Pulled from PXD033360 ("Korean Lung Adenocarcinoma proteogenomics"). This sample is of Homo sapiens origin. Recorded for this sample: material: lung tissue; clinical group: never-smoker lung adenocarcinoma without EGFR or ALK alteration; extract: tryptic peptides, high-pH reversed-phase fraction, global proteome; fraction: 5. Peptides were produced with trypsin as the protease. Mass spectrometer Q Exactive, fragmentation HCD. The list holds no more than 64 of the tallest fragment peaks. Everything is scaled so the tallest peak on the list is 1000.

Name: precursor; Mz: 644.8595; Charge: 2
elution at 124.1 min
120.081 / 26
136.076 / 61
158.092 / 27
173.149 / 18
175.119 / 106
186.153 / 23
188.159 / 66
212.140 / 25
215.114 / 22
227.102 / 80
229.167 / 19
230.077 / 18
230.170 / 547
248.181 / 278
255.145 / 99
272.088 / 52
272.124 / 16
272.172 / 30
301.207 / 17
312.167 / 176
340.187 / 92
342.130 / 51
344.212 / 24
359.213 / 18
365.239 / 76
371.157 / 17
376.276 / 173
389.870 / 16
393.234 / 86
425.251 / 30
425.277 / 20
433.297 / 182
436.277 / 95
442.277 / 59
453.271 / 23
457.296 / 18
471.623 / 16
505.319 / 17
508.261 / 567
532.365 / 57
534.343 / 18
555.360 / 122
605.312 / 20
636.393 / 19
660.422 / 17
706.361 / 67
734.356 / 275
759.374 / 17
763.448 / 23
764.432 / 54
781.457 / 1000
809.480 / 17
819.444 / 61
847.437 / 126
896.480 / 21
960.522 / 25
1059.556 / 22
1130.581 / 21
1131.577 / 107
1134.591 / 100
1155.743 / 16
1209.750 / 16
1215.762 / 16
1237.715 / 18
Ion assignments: 175.119 [y1 +R]; 272.172 [y2 +P]; 442.277 [y4 +IG]; 555.360 [y5 +I]; 781.457 [y7 +PE]; 896.480 [y8 +D]; 393.234 [b1 +[+229.1629]-Y]; 508.261 [b2 +D]; 605.312 [b3 +P]; 734.356 [b4 +E]; 847.437 [b5 +I]; 960.522 [b6 +I]; 158.092 [y1-NH3]; 255.145 [y2-NH3]; 312.167 [y3-NH3]; 425.251 [y4-NH3]; 763.448 [y7-H2O]; 764.432 [y7-NH3]; 365.239 [a1]; 706.361 [a4]; 819.444 [a5]; 227.102 [int. PE]; 340.187 [int. PEI]; 342.130 [int. DPE]; 453.271 [int. PEII]; 136.076 [imm(Y)]; 230.170 [whole tag]
First choice: [+229.1629]-YDPEIIGPR
Confidence: near certain, 99%
Competing matches: nothing close
Mods: a TMT 6/10/11-plex tag on the N-terminus | Molecular formula: C56[13C]4H94N13[15N]O17 | Monoisotopic mass: 1287.7026 Da | Share of listed intensity explained: 70% | Species: Homo sapiens | Measured neutral mass: 1287.704 Da | Order not fixed by the main ion series: none